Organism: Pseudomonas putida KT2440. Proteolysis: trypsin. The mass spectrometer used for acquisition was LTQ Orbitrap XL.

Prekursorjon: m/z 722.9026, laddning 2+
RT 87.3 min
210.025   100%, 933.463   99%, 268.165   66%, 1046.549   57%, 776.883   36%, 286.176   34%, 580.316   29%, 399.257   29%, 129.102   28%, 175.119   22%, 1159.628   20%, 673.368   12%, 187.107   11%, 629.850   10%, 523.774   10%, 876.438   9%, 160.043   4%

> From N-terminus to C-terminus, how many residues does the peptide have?
Residues: 13.

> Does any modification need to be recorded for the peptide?
The answer is no.

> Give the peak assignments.
y1+ at 175.12 | b2+ at 187.11 | b3-H2O+ at 268.17 | b3+ at 286.18 | b4+ at 399.26 | y9++ at 523.77 | y10++ at 580.32 | y11++ at 629.85 | y12++ at 673.37 | y7+ at 876.44 | y8+ at 933.46 | y9+ at 1046.55 | y10+ at 1159.63

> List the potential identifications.
- VSVILGSKEEVER	99%

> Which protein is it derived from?
Fructose-1,6-bisphosphatase class 1 (fbp, Q88CY9), residues 317 to 329.

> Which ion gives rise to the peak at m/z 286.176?
m/z 286.176 is labelled b3+, which refers to the first 3 residues (VSV), charge 1+.